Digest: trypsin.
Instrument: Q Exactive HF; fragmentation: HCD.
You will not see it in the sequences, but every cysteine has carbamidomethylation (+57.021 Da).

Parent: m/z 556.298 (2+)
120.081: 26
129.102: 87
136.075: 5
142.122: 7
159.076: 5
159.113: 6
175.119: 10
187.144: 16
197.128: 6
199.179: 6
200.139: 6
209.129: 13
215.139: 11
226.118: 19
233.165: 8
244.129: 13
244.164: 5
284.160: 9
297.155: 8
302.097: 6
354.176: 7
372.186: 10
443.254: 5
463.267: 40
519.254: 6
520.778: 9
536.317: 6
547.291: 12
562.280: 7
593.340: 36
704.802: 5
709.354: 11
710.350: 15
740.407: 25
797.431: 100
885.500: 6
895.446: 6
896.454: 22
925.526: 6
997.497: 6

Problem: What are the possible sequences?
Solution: {"ADKGFGFITR": 0.99}

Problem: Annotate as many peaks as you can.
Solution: 120.081: immonium F; 159.076: a2; 175.119: y1; 187.144: int(IT-CO); 197.128: int(IT-H2O); 215.139: int(IT); 244.129: int(DK); 297.155: b3-H2O; 354.176: b4-H2O; 372.186: b4; 463.267: y8(2+); 519.254: b5; 520.778: y9(2+); 536.317: y4; 547.291: prec-H2O(2+); 593.340: y5; 740.407: y6; 797.431: y7; 925.526: y8

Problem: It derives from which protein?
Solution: Cold-shock protein (BSQ50_01095, A0A3Q8CYR4, Liquorilactobacillus nagelii), residues 11 to 20; it is shared, with other genes numbering 1.

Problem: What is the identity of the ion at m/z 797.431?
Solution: Assignment for m/z 797.431: y7, i.e. the last 7 residues (GFGFITR), charge 1+.

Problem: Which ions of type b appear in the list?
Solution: b4 and b5.

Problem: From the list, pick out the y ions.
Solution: y1, y4, y5, y6, y7, y8 and y9.